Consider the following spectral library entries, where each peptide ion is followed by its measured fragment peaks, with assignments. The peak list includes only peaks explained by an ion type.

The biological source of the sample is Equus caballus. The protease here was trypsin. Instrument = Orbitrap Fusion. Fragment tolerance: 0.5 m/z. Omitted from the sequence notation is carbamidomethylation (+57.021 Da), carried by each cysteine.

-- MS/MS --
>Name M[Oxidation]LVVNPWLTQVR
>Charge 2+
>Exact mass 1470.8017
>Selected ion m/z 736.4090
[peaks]
899.60 100.0 "y7"
1013.62 72.8 "y8"
1112.69 69.8 "y9"
727.04 46.2 "prec-H2O++"
360.28 40.6 "b3"
459.32 33.2 "b4"
503.34 31.2 "y4"
573.44 25.6 "b5"
1113.72 25.1 "y9 M+1"
856.36 22.5 "b7"
1211.74 19.6 "y10"
1014.65 19.6 "y8 M+1"
900.65 18.1 "y7 M+1"
261.13 14.9 "b2"
Reliability: 0.99

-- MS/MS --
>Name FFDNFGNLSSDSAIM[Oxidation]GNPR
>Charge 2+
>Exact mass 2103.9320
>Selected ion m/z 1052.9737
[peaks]
1150.63 100.0 "y11"
1151.59 60.3 "y11 M+1"
1063.56 40.4 "y10"
938.45 36.2 "b8-NH3"
1434.75 32.6 "y14"
590.33 30.2 "y5"
1044.31 29.7 "prec-H2O++"
861.56 29.4 "y8"
443.36 23.9 "y4"
955.49 21.0 "b8"
703.49 20.4 "y6"
976.56 20.3 "y9"
1263.60 20.2 "y12"
1435.74 19.0 "y14 M+1"
774.57 18.1 "y7"
1025.56 17.9 "b9-NH3"
1833.87 17.0 "b17"
1244.61 16.4 "b11"
956.46 15.7 "b8 M+1"
848.67 15.3 "y16++"
1064.57 13.9 "y10 M+1"
1264.68 13.0 "y12 M+1"
939.44 12.9 "b8-NH3 M+1"
1515.71 12.5 "b14"
1834.85 11.4 "b17 M+1"
906.02 10.8 "y17++"
825.32 10.5 "b7-NH3"
Reliability: 0.99

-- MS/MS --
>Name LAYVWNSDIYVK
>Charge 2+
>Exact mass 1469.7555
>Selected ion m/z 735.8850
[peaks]
1024.46 100.0 "y8"
643.98 76.8 "y10++"
1025.46 42.5 "y8 M+1"
726.52 37.7 "prec-H2O++"
838.33 37.5 "y7"
1123.49 27.2 "y9"
348.24 22.7 "b3"
839.30 20.5 "y7 M+1"
447.28 19.0 "b4"
419.22 18.7 "a4"
724.24 18.4 "y6"
633.34 17.2 "b5"
409.27 16.5 "y3"
1124.53 15.8 "y9 M+1"
1062.45 14.4 "b9"
1286.54 11.5 "y10"
1324.60 10.5 "b11"
Reliability: 0.99

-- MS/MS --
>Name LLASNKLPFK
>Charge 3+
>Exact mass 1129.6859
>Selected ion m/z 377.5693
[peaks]
452.92 100.0 "y8++"
199.18 14.7 "a2"
509.30 14.4 "y9++"
227.16 10.6 "b2"
391.25 4.7 "y3"
370.71 3.1 "b7++"
417.30 2.8 "y7++"
Reliability: 0.99